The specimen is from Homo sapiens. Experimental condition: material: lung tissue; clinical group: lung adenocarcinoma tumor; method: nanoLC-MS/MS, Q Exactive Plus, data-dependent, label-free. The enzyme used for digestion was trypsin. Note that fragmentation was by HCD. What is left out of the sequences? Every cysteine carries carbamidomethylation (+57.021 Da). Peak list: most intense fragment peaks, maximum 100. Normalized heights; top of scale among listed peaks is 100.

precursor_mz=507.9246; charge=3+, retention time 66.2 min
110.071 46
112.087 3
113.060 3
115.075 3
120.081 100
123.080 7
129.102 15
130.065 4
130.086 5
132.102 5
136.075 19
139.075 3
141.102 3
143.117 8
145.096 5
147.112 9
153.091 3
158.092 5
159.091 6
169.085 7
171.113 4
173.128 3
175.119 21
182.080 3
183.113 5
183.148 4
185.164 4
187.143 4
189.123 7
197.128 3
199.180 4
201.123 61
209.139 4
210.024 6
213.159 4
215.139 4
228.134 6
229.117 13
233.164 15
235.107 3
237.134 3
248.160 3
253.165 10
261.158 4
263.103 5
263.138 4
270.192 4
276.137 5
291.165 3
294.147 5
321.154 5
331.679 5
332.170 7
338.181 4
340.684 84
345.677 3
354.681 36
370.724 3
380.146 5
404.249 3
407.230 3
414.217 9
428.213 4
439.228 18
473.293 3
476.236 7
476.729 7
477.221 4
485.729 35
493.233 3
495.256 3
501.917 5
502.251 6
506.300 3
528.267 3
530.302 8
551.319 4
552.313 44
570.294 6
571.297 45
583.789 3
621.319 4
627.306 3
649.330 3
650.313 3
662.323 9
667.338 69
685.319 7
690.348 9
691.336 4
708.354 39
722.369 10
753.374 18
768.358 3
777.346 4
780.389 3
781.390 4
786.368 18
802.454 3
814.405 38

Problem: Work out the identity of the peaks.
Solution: imm. F (120.081) | y5 (667.338) | int(N(+0.98)L-CO) (201.123) | imm. H (110.071) | b4 (571.297) | y4 (552.313) | b5 (708.354) | y6 (814.405) | b5^2 (354.681) | b7^2 (485.729) | y1 (175.119) | imm. Y (136.075) | y3 (439.228) | int(N(+0.98)L) (229.117) | b2-NH3 (253.165) | b5-H2O (690.348) | y7^2 (476.236) | precursor-NH3^3 (502.251) | imm. W (159.091) | y2-NH3 (321.154) | precursor-H2O^3 (501.917) | y1-NH3 (158.092) | int(FN(+0.98)) (263.103) | int(LT) (215.139) | int(LT-CO) (187.143) | b2 (270.192) | b6^2 (428.213) | y2 (338.181) | y5-NH3 (650.313) | b5-H2O^2 (345.677) | int(FN(+0.98)-CO) (235.107) | b9-H2O^2 (583.789) | int(LT-H2O) (197.128) | imm. R-NH3 (112.087) | y5-H2O (649.330)

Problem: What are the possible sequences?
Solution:
- LRWDHFN(+0.98)LTYR (high)